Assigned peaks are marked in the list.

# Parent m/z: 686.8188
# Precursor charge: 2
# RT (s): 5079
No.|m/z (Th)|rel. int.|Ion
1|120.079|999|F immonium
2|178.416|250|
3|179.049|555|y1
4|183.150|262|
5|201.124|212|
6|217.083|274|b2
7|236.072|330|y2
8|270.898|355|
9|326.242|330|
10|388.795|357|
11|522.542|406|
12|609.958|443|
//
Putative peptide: SETFLPIAMFGC[+57.0215] [90%]
Calculated mass: 1371.6203 Da | Precursor mass error: +2.0 ppm | Bond coverage: 3 of 11 | Precursor neutral mass: 1371.623 Da | Order taken from the database: S1-E2, T3-F10

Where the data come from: Cell pellets lysed in SDS/DTT with heating and sonication, FASP digestion with trypsin, desalted; nanoLC on a 50 cm C18 column with a 90 min gradient; Q Exactive data-dependent top-10 HCD. Sample details: organism: Treponema pedis; material: cell pellet. Digestion protease: trypsin. The mass spectrometer used for acquisition was Q Exactive.